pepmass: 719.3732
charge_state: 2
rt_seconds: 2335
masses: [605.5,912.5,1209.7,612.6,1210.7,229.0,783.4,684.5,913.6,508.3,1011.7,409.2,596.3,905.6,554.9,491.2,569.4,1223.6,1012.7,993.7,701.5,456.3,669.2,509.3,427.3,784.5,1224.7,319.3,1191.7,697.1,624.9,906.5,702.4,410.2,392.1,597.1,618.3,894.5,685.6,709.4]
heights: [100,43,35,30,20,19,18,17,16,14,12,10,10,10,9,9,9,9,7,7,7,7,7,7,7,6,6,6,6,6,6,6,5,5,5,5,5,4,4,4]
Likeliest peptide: (+57.02)-GNPTVEVDLHTAK
Reliability: 0.70
Next best: something unlisted (confidence 0.30)
Peak labels: y11^2 at 605.5, y8 at 912.5, y11 at 1209.7, y11 13C at 1210.7, b2 at 229.0, y7 at 783.4, y6 at 684.5, y8 13C at 913.6, b5-18 at 508.3, y9 at 1011.7, b4-18 at 409.2, y11-18^2 at 596.3, y5 at 569.4, y9 13C at 1012.7, y4 at 456.3, b4 at 427.3, y7 13C at 784.5, y3 at 319.3, y11-18 at 1191.7, y8-18 at 894.5, y6 13C at 685.6

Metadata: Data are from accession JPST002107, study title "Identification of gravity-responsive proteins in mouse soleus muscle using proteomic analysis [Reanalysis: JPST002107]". Sample origin: Mus musculus. The protease here was trypsin. Instrument | LTQ Orbitrap Elite. Fragment m/z values are accurate only to about 0.5.